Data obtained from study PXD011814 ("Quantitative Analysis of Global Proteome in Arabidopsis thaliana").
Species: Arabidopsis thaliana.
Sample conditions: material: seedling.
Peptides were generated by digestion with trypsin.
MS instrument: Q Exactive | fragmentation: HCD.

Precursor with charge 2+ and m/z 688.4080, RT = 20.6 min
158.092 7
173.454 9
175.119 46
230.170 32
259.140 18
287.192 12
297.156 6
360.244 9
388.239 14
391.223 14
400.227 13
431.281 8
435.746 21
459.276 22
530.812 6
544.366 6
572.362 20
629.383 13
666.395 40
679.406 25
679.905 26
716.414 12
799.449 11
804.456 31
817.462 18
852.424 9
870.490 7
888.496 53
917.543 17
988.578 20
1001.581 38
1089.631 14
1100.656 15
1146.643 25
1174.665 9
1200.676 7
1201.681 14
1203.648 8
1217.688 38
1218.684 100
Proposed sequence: (+229.16)-GTALGSTALVTR (near certain, 99%)
Modifications: a TMT 6/10/11-plex tag on the N-terminus
Intensity explained: 61%
Bond coverage: 11 of 11
Measured neutral mass: 1374.801 Da
Annotation:
| m/z | ion |
|---|---|
| 158.092 | y_1-NH3 |
| 175.119 | y_1 |
| 230.170 | whole tag |
| 259.140 | y_2-NH3 |
| 287.192 | b_1 |
| 360.244 | a_2 |
| 388.239 | b_2 |
| 431.281 | a_3 |
| 459.276 | b_3 |
| 544.366 | a_4 |
| 572.362 | b_4 |
| 629.383 | b_5 |
| 679.406 | prec-H2O++ |
| 679.905 | prec-H2O++ isotope |
| 716.414 | b_6 |
| 799.449 | b_7-H2O |
| 804.456 | y_8 |
| 817.462 | b_7 |
| 870.490 | b_8-H2O |
| 888.496 | b_8 |
| 917.543 | y_9 |
| 988.578 | y_10 |
| 1001.581 | b_9 |
| 1089.631 | y_11 |
| 1100.656 | b_10 |